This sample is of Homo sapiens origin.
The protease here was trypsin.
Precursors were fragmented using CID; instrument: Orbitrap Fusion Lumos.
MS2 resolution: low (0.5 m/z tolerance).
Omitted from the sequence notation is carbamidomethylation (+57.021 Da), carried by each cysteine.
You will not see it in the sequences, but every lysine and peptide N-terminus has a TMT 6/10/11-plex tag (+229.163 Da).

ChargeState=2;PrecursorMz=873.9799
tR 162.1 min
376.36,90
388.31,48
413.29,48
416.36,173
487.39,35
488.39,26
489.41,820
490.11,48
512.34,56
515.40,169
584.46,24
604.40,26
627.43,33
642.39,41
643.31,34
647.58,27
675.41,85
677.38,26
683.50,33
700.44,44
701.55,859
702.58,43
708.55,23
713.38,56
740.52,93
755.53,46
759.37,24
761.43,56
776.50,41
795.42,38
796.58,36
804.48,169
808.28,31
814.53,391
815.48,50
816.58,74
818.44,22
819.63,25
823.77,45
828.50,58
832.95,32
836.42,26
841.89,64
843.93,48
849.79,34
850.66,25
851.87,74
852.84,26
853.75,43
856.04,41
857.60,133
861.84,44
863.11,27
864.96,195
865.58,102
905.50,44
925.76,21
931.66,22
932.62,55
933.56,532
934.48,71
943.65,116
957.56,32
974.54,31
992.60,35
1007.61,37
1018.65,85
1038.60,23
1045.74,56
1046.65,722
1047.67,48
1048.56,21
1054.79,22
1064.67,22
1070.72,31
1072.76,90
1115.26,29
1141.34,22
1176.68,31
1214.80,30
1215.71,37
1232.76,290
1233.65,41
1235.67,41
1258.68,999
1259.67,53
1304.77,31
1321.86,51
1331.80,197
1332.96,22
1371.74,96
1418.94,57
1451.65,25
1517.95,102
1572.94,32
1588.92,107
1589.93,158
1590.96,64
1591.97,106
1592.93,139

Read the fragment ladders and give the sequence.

The precursor m/z of 873.9799 at charge 2+ translates to a neutral mass of 1745.945 Da.

y series, C-terminal residue first, counted from water plus a proton (19.018):
y1 376.36: +357.34 = K(+229.16)
y2 489.41: +113.05 = L/I
y3 604.40: +114.99 = D
y4 701.55: +97.15 = P
y5 814.53: +112.98 = L/I
y6 943.65: +129.12 = E
y7 1072.76: +129.11 = E
y8 1232.76: +160.00 = C(+57.02)
y9 1331.80: +99.04 = V
Intact peptide (MH+) less the final y ion: 415.15 = W with the terminal +229.16

b ladder, read from the N-terminal end, beginning with a proton (1.007):
b1 416.36: +415.35 = W with the terminal +229.16
b2 515.40: +99.04 = V
b3 675.41: +160.01 = C(+57.02)
b4 804.48: +129.07 = E
b5 933.56: +129.08 = E
b6 1046.65: +113.09 = L/I
b8 1258.68: +212.03 = possibly D + P, or L/I + V (order not shown)
b9 1371.74: +113.06 = L/I
The last b ion falls 357.20 short of MH+ minus water, which corresponds to K(+229.16)

The peptide assignment is WVCEEIPDLK, for which the calculated mass is 1745.943 Da. The masses do not tell L from I, so that choice is not read from the ladders.

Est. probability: 0.99
Assignments: y1+ = 376.36, a1+ = 388.31, b1+ = 416.36, a2+ = 487.39, y2+ = 489.41, b2+ = 515.40, y3+ = 604.40, b3+ = 675.41, y4-H2O+ = 683.50, y4+ = 701.55, y4+ iso1 = 702.58, a4+ = 776.50, b4+ = 804.48, y5+ = 814.53, y5+ iso1 = 815.48, precursor-H2O++ = 864.96, a5+ = 905.50, b5+ = 933.56, b5+ iso1 = 934.48, y6+ = 943.65, a6+ = 1018.65, b6+ = 1046.65, b6+ iso1 = 1047.67, y7+ = 1072.76, y8-H2O+ = 1214.80, y8-NH3+ = 1215.71, y8+ = 1232.76, y8+ iso1 = 1233.65, b8+ = 1258.68, b8+ iso1 = 1259.67, y9+ = 1331.80, y9+ iso1 = 1332.96, b9+ = 1371.74